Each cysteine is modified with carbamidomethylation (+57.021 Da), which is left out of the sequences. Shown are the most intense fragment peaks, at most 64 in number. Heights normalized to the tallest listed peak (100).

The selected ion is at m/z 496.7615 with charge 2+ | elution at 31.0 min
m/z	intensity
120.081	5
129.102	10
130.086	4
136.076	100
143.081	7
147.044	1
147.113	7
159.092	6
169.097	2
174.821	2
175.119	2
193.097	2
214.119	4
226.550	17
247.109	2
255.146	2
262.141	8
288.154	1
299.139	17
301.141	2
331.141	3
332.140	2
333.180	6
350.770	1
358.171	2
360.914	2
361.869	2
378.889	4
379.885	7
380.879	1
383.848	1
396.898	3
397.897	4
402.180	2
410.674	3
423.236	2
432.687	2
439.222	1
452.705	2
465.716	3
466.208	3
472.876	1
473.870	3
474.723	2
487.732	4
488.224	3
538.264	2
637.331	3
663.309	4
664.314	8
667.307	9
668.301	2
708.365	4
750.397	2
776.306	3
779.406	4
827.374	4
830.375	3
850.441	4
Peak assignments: 175.119 -> y1 | 423.236 -> y3 | 538.264 -> y4 | 637.331 -> y5 | 708.365 -> y6 | 779.406 -> y7 | 850.441 -> y8 | 143.081 -> b2 | 214.119 -> b3 | 120.081 -> Imm-F
What it could be:
#1 AAAAAVDFTR	strong
Chemical formula: C43H69N13O14
Monoisotopic mass: 991.5087 Da
Mass error: -0.2 ppm
Intensity explained: 12%
Cleavages seen: 7 of 9
Precursor neutral mass: 991.508 Da

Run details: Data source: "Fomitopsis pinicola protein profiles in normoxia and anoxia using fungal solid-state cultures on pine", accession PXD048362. Sample source (organism): Fomitopsis pinicola. Proteolysis was carried out with trypsin. The peptides were measured on Orbitrap Exploris 480.